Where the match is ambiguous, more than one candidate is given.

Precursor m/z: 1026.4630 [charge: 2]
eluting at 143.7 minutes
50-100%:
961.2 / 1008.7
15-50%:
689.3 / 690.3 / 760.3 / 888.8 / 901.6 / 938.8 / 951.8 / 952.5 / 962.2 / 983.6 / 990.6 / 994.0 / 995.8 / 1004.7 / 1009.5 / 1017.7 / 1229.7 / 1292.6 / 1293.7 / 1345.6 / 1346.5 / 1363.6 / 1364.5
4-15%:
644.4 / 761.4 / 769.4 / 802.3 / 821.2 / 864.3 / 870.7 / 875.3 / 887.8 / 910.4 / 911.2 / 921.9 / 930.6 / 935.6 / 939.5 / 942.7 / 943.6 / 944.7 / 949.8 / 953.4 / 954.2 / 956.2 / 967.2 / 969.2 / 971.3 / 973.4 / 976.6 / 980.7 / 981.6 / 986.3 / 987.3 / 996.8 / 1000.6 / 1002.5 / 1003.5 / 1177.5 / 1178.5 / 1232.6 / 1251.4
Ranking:
* DMSELLADC(cam)GGTIGTDGQVL - 90%
Modifications: carbamidomethylation on C9; Chemical formula: C83H138N22O34S2; Monoisotopic mass: 2050.9187 Da; Share of listed intensity explained: 21%; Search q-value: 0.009; Precursor neutral mass: 2050.911 Da; Order taken from the database: D1-L6, C9-T12, I13-L20
Peak assignments: 689.3 [y7 or b6], 760.3 [b7], 802.3 [y8], 875.3 [b8], 1177.5 [y12], 1178.5 [y12 13C], 1292.6 [y13], 1293.7 [y13 13C], 1345.6 [b13-H2O or y14-H2O], 1363.6 [y14], 1364.5 [y14 13C]

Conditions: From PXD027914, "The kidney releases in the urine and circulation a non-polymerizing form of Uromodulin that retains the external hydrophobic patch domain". The sample under study is from Homo sapiens. The sample: method: Orbitrap Fusion Lumos, chymotrypsin digest, CID. The digesting enzyme was chymotrypsin. Fragment ions were generated by CID. Fragments were measured at unit resolution, so match them within 0.5 m/z.